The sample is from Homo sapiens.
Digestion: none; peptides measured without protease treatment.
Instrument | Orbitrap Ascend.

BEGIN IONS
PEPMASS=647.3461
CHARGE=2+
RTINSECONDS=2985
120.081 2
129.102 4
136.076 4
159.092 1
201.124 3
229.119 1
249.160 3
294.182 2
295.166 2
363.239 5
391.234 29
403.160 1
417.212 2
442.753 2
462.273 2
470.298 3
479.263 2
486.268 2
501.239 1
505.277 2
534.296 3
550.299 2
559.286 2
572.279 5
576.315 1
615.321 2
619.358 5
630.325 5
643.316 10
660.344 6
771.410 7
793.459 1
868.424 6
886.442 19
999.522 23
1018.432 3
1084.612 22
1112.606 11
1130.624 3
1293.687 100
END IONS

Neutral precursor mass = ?
In daltons, 1292.678, from (m/z − 1.00728) × 2.

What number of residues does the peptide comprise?
Length: 11 residues.

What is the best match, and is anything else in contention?
1. RESQAAKDLLY (99%)

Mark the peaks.
- 136.076: imm. Y
- 295.166: y2+
- 470.298: int. KDLL
- 501.239: b4+
- 572.279: b5+
- 615.321: a6+
- 643.316: b6+
- 771.410: b7+
- 868.424: b8-H2O+
- 886.442: b8+
- 999.522: b9+
- 1084.612: a10+
- 1112.606: b10+
- 1293.687: precursor+

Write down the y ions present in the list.
y2.

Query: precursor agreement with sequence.
Calculated m/z 647.3435 implies an error of +4.0 ppm.